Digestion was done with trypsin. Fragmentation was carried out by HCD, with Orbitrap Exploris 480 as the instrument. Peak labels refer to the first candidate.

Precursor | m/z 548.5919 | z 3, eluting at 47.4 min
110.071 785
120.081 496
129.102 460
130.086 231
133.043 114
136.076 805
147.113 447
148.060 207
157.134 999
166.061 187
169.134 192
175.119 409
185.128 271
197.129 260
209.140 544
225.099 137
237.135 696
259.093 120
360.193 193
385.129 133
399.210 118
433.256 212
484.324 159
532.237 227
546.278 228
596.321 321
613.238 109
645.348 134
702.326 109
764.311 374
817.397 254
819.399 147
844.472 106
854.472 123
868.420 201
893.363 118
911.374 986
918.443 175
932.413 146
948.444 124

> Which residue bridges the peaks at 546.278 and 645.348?
It works out to 99.070, which fits valine (V) (residue mass 99.068).

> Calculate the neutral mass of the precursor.
(m/z − 1.00728) × 3 = 1642.754 Da.

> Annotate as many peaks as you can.
175.119 -> y(1) +R, 399.210 -> y(3) +HS, 546.278 -> y(4) +F, 645.348 -> y(5) +V, 817.397 -> y(7) +GD, 918.443 -> y(8) +T, 237.135 -> b(2) +VH, 613.238 -> b(5) +SEC[Carbamidomethyl], 209.140 -> a(2), 110.071 -> immonium H, 120.081 -> immonium F, 133.043 -> immonium C(cam)

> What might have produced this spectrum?
1. VHSEC[Carbamidomethyl]LTGDVFHSR	high, 99%

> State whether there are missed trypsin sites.
It has none.

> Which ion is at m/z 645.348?
m/z 645.348 is assigned as y(5), that is, the last 5 residues (VFHSR), charge 1+.

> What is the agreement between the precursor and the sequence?
Compared with the calculated m/z (548.5913), the error amounts to +1.0 ppm.

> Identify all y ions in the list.
y1, y3, y4, y5, y7 and y8.